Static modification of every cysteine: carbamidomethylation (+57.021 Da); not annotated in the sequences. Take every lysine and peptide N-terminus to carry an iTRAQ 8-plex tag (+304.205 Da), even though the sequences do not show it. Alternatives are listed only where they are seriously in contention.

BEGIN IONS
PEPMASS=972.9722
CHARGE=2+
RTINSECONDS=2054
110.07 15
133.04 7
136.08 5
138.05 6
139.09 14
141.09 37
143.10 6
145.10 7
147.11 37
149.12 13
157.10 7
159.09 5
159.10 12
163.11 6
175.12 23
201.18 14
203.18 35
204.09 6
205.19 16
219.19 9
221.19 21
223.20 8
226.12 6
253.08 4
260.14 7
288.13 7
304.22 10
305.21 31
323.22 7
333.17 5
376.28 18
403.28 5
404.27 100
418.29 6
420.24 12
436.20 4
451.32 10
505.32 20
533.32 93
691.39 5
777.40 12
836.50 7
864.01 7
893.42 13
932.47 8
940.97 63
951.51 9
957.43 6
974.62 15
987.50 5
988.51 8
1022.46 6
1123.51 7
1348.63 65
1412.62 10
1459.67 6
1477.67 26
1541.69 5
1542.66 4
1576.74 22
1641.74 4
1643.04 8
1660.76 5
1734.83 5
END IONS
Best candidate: VEPQTEGTWYQM[Oxidation]R (0.25)
Measured neutral mass: 1943.930 Da
Labelled peaks: {"imm. Y": 136.08, "imm. W": 159.09, "y1": 175.12, "a1": 376.28, "b1": 404.27, "a2": 505.32, "b2": 533.32, "precursor-CH4SO++": 940.97, "y7": 957.43, "b6": 988.51, "y8-CH4SO": 1022.46, "y9-CH4SO": 1123.51, "y11-CH4SO": 1348.63, "y11": 1412.62, "y12-CH4SO": 1477.67, "y12": 1541.69}

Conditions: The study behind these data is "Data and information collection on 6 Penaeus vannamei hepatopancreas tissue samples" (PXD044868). Sampled organism(s): Penaeus vannamei. The protein sample was treated with trypsin for digestion. Source instrument: Q Exactive HF.